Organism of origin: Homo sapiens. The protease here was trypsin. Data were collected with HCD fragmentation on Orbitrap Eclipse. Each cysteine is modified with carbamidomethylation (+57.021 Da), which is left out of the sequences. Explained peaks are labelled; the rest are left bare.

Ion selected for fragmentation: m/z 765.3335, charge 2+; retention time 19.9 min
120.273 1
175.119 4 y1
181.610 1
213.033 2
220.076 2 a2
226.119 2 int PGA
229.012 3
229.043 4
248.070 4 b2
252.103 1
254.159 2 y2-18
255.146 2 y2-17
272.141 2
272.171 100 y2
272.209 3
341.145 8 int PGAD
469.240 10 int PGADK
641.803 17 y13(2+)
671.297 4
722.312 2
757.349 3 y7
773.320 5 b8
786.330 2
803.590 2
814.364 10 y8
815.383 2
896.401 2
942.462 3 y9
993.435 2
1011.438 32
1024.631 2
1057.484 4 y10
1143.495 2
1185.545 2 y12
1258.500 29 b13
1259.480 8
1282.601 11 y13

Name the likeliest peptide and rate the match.
SCPGADKGPASDDPR, probability 99%

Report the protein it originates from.
Protein kinase C beta type (PRKCB, P05771), residues 85 to 99.

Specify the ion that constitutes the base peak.
m/z 272.171 is y2: the last 2 residues (PR), charge 1+.

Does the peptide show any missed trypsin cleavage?
1 missed, following K7.

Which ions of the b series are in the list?
b2, b8 and b13.